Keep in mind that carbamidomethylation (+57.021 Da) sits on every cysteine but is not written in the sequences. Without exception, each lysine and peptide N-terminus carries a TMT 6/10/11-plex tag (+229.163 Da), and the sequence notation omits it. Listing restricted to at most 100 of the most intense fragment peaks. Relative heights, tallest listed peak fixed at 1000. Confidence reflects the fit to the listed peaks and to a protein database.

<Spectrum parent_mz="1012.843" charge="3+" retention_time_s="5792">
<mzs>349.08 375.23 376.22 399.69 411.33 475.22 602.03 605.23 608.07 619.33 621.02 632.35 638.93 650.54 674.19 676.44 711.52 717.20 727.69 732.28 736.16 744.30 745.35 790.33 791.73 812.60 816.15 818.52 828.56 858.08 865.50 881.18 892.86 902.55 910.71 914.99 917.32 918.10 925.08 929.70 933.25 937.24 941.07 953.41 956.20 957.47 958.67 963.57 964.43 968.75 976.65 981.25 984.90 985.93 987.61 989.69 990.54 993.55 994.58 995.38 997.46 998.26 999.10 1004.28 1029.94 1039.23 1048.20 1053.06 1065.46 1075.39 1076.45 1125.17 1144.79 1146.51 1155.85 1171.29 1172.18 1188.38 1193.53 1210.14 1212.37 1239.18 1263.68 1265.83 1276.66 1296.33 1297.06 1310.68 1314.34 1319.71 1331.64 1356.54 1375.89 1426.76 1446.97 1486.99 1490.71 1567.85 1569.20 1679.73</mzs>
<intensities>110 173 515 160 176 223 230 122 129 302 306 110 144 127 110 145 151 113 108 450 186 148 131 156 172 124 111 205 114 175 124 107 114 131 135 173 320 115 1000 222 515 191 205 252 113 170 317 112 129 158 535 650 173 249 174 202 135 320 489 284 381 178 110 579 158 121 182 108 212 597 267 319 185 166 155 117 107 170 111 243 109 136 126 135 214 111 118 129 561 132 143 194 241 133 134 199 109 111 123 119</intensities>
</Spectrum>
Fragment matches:
ion	m/z
y_3+ +SIR	375.23
y_5+ +DE	619.33
y_6+ +L	732.28
y_8+ +GQ	917.32
y_9+ +S	1004.28
y_10+ +A	1075.39
y_11+ +I	1188.38
y_12+ +M	1319.71
y_16++	881.18
y_19++ +ADM	1039.23
b_10+	1276.66
b_15++	925.08
b_16++ +I	981.25
b_23++	1331.64
b_5+ or y_13++	717.20
y_10+ iso1	1076.45
Candidate peptides:
* ASTLDEIADMVLDNMIASGQLDESIR (99%)
Modifications: only the fixed ones | Elemental formula: C124[13C]4H215N32[15N]O47S2 | Calculated monoisotopic mass: 3035.4994 Da | Explained intensity: 25% | Bond coverage: 10 of 25 | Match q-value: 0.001 | Source protein: Sodium bicarbonate cotransporter 3 (SLC4A7, Q9Y6M7) | Taxon: Homo sapiens | Residues the ladder does not order: A1-I7, A8-M10, V11-N14, G19-Q20, D22-E23, S24-R26

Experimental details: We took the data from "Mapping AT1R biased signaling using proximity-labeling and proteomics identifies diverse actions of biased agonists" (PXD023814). Taxonomy: Homo sapiens. The sample: material: cells (streptavidin-enriched proximity-labeled proteins); genotype: doxycycline-inducible AT1R-APEX overexpression; extract: biotin-streptavidin enrichment; method: TMT multiplexed labeling, Orbitrap. The protein sample was treated with trypsin for digestion. Fragmentation type: CID. Low-resolution MS/MS; allow 0.5 m/z on fragment masses.